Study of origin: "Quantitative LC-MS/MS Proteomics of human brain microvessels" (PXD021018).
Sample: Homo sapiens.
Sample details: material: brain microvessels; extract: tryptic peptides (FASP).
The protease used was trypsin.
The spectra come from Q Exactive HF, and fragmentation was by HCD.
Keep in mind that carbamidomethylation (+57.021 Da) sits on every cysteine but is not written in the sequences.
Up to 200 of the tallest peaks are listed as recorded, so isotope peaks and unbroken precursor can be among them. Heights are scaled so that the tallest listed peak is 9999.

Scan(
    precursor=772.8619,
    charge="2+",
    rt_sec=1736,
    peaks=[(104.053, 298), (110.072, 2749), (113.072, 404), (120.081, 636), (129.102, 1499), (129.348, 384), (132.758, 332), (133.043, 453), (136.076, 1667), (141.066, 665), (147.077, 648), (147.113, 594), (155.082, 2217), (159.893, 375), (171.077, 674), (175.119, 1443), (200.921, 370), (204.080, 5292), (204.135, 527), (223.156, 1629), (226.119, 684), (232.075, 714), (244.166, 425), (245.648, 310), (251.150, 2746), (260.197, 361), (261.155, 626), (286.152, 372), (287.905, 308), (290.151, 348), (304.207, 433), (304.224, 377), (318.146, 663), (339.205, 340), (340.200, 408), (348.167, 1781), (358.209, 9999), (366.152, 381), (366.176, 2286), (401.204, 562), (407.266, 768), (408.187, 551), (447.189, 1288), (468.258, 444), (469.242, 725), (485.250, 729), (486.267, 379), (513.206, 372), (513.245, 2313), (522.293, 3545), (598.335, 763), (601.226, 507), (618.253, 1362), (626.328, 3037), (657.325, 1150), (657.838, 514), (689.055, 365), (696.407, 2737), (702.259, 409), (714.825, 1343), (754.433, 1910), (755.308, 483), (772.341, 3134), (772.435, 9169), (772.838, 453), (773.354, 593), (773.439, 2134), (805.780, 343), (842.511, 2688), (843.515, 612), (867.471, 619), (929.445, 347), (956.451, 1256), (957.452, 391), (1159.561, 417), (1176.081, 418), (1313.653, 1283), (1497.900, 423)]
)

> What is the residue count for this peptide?
It contains 15 residues.

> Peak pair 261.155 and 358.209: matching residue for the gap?
The step is 97.054; proline (P) has residue mass 97.053 and matches it.

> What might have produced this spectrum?
#1 CAPGYEGNPIQPGGK (confidence 0.99)

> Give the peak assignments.
y(1) (147.11), y(2) (204.14), y(3) (261.16), y(4) (358.21), y(5) (486.27), y(7) (696.41), y(9) (867.47), y(13) (1313.65), y(13)²⁺ (657.33), b(2) (232.08), y(1)-H2O (129.10), y(4)-H2O (340.20), y(5)-NH3 (469.24), a(1) (133.04), a(2) (204.08), internal-APG (226.12), internal-PGY (318.15), internal-PIQ (339.21), internal-PGYE (447.19), internal-PGYEGN (618.25), Imm-Y (136.08)

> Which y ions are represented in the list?
y1, y2, y3, y4, y5, y7, y9 and y13.

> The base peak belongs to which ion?
At m/z 358.209 the ion is y(4), which denotes the last 4 residues (PGGK), charge 1+.

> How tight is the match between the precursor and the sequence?
Error +0.2 ppm vs. calculated m/z 772.8617.

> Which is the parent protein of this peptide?
Basement membrane-specific heparan sulfate proteoglycan core protein (HSPG2, P98160), residues 854 to 868.